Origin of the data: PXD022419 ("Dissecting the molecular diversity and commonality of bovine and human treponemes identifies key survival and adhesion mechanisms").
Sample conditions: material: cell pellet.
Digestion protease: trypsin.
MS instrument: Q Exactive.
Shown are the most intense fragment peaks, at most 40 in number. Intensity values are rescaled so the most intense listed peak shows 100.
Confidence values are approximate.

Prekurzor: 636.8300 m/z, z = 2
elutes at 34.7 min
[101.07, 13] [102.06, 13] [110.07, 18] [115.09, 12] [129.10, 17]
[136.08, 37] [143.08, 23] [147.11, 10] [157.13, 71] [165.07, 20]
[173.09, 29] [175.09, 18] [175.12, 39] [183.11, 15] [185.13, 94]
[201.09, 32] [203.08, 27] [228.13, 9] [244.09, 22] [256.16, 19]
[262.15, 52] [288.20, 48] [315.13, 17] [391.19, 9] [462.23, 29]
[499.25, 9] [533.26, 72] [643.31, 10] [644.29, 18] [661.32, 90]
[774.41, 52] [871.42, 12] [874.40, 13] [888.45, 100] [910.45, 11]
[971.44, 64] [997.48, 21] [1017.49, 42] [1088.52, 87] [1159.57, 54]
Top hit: IAAENLQAAESR
Certainty: 99%
PTMs: none
Formula: C52H89N17O20
Calculated mass: 1271.6470 Da
Bond coverage: 11 of 11
Peptide ends: one end was not made by the enzyme
Order not fixed by the main ion series: none
Labelled peaks: 175.12 y1, 262.15 y2, 391.19 y3, 462.23 y4, 533.26 y5, 661.32 y6, 774.41 y7, 888.45 y8, 1017.49 y9, 1088.52 y10, 1159.57 y11, 185.13 b2, 256.16 b3, 499.25 b5, 643.31 y6-H2O, 644.29 y6-NH3, 871.42 y8-NH3, 157.13 a2, 115.09 AA-CO internal, 143.08 AA internal, 173.09 AE-CO internal, 201.09 AE internal, 228.13 NL internal, 244.09 EN internal, 315.13 AEN internal, 101.07 immonium Q, 102.06 immonium E